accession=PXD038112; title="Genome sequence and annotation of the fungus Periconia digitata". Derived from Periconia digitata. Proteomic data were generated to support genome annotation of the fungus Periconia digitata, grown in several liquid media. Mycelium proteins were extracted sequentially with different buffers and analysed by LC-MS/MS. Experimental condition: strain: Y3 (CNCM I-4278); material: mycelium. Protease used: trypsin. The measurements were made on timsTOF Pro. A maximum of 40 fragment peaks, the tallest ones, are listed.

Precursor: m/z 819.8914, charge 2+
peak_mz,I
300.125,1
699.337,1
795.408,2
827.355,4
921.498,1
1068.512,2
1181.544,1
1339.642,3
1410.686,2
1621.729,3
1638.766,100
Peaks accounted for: y7+ 827.355 | y9+ 1068.512 | y12+ 1339.642 | y13+ 1410.686 | b3+ 300.125 | b7+ 699.337 | b8-NH3+ 795.408 | prec+ 1638.766
Plausible peptides:
1. NNASALQIHDDTPSR (fairly confident)
PTMs: none
Backbone bonds with an ion: 5 of 14
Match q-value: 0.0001
From protein: Uncharacterized protein (PDIGIT_LOCUS2386, A0A9W4U6P0)
Position in protein: 1218-1232
Neutral mass: 1637.768 Da